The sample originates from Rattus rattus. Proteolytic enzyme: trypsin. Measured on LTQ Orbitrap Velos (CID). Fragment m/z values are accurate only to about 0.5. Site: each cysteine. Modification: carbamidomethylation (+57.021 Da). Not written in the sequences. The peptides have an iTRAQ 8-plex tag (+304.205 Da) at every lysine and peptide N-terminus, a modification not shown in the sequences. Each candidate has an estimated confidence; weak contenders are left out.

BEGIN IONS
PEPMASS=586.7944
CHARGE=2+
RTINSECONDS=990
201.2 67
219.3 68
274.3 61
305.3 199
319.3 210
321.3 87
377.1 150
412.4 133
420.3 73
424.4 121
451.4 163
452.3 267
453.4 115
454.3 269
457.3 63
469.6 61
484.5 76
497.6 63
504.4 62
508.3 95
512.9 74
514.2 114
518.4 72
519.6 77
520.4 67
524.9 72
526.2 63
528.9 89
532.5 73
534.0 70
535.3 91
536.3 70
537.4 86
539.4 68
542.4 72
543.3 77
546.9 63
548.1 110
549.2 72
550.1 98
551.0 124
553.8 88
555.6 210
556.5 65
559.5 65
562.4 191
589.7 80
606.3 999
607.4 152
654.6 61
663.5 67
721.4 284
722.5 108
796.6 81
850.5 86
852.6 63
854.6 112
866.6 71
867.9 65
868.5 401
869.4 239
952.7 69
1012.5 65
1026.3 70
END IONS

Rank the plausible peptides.
FDGTEGSR (0.90)

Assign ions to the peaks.
319.3 (y3+), 606.3 (y6+), 721.4 (y7+), 452.3 (b1+), 854.6 (b5+), 424.4 (a1+), 539.4 (a2+), 607.4 (y6+ M+1), 722.5 (y7+ M+1)